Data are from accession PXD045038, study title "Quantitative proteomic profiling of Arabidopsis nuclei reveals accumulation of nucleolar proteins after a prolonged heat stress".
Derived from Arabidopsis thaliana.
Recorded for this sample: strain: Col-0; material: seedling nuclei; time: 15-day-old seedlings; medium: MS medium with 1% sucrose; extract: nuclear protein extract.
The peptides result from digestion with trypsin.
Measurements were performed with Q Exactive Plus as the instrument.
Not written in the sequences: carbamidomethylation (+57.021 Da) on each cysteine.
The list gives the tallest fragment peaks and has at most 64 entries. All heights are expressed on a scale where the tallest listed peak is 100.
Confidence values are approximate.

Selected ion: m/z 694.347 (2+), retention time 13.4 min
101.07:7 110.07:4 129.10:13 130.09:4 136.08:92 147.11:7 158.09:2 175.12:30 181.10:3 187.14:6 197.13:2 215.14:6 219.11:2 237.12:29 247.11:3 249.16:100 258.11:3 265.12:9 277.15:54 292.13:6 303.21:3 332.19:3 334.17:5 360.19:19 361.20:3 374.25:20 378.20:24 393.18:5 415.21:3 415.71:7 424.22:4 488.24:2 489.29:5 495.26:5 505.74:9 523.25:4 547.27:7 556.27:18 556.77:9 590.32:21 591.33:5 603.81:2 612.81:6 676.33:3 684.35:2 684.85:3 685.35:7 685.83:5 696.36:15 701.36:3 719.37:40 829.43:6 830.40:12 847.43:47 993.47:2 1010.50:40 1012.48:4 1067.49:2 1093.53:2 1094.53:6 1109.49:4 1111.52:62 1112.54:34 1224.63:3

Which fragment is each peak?
175.12 y1+; 303.21 y2+; 374.25 y3+; 489.29 y4+; 590.32 y5+; 719.37 y6+; 360.19 y6++; 847.43 y7+; 424.22 y7++; 1010.50 y8+; 505.74 y8++; 1111.52 y9+; 556.27 y9++; 1224.63 y10+; 612.81 y10++; 277.15 b2+; 378.20 b3+; 158.09 y1-NH3+; 701.36 y6-H2O+; 829.43 y7-H2O+; 830.40 y7-NH3+; 415.21 y7-H2O++; 415.71 y7-NH3++; 993.47 y8-NH3+; 1093.53 y9-H2O+; 1094.53 y9-NH3+; 547.27 y9-H2O++; 603.81 y10-H2O++; 523.25 b4-H2O+; 249.16 a2+; 685.35 p-H2O++; 685.83 p-NH3++; 187.14 LT-CO internal; 197.13 LT-H2O internal; 215.14 LT internal; 237.12 TY-CO internal; 247.11 TY-H2O internal; 258.11 QE internal; 265.12 TY internal; 292.13 YQ internal; 393.18 TYQ internal; 101.07 immonium Q; 136.08 immonium Y

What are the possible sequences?
YLTYQETDAKR
Estimated confidence: 0.99
Also possible: none